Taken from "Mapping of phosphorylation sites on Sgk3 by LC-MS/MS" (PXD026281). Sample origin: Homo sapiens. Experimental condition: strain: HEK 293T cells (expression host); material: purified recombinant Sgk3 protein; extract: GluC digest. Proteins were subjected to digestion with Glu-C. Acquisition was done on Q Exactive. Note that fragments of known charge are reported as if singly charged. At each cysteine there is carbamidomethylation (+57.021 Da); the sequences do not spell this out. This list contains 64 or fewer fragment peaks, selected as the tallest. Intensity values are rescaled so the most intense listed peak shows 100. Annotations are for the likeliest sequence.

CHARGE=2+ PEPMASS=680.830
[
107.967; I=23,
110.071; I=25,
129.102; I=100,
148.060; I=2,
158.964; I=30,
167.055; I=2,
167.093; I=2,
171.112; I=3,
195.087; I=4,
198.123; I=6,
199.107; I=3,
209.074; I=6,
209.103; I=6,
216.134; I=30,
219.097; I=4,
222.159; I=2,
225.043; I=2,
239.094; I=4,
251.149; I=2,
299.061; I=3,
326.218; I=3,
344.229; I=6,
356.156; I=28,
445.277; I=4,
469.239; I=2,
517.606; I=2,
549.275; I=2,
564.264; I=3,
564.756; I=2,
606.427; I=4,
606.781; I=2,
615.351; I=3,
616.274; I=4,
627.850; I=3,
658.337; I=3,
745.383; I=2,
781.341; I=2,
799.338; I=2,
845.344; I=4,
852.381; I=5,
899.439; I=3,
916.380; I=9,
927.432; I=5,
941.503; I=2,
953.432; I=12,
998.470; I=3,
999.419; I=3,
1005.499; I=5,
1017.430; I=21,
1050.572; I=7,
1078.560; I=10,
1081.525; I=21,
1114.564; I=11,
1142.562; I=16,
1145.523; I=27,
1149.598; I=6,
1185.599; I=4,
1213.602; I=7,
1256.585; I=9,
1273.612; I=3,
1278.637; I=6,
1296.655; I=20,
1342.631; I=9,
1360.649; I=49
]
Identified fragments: 148.060 [y1 +E], 219.097 [y2 +A], 356.156 [y3 +H], 469.239 [y4 +I], 616.274 [y5 +M[+15.9949]], 845.344 [y7 +ND], 916.380 [y8 +A], 1017.430 [y9 +T], 1145.523 [y10 +K], 1273.612 [y11 +K], 216.134 [b2 +SK], 344.229 [b3 +K], 445.277 [b4 +T], 745.383 [b7 +AND], 1005.499 [b9 +M[+15.9949]I], 1142.562 [b10 +H], 1213.602 [b11 +A], 781.341 [y7-CH4SO], 852.381 [y8-CH4SO], 953.432 [y9-CH4SO], 999.419 [y9-H2O], 1081.525 [y10-CH4SO], 564.264 [y10-H2O^2+], 564.756 [y10-NH3^2+], 1256.585 [y11-NH3], 198.123 [b2-H2O], 199.107 [b2-NH3], 326.218 [b3-H2O], 941.503 [b9-CH4SO], 1078.560 [b10-CH4SO], 1149.598 [b11-CH4SO], 1114.564 [a10], 1185.599 [a11], 1360.649 [prec], 110.071 [imm. H]
Best match: SKKTANDM[+15.9949]IHAE
Reliability: almost certain
Explained intensity: 57%
Protein: Moesin (MSN, P26038)
Organism: Homo sapiens
Stretches of unproven order: N6-D7